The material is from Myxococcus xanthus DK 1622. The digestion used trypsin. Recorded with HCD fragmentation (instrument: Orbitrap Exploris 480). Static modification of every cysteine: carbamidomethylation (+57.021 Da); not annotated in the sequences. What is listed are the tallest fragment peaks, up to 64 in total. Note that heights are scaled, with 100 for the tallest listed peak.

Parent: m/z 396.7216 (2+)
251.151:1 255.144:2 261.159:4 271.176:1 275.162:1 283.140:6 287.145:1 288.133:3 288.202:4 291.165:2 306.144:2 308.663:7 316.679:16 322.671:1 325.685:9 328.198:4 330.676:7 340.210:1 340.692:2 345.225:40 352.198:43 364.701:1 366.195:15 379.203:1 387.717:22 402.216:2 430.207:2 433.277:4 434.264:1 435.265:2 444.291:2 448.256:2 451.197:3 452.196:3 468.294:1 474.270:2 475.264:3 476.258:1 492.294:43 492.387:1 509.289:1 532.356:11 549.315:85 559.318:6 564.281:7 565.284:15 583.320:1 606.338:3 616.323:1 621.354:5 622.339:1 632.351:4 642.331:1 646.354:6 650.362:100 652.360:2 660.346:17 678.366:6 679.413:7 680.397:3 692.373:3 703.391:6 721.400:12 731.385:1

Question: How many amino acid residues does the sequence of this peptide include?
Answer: Peptide length = 8 residues.

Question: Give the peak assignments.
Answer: y_2-17 271.176, y_5^2 275.162, b_4-18 283.140, TGF-18 internal 288.133, y_2 288.202, TGF internal 306.144, y_6-18^2 316.679, y_6^2 325.685, y_3-17 328.198, y_3 345.225, y_7-18^2 352.198, prec-18^2 387.717, b_5-18 430.207, y_4-17 475.264, y_4 492.294, y_5 549.315, y_6-18 632.351, y_6 650.362, y_7-18 703.391, y_7 721.400

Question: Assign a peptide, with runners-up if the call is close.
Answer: AATGFGIR (99%)

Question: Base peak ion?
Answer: m/z 650.362 is assigned as y_6, that is, the last 6 residues (TGFGIR), charge 1+.

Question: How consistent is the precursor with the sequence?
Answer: The error is -0.4 ppm relative to the theoretical m/z of 396.7218.

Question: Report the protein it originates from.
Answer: Pyruvate carboxylase (pyc, Q1D5L2), residues 373 to 380.

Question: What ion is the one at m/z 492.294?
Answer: The ion y_4 accounts for m/z 492.294: the last 4 residues (FGIR), charge 1+.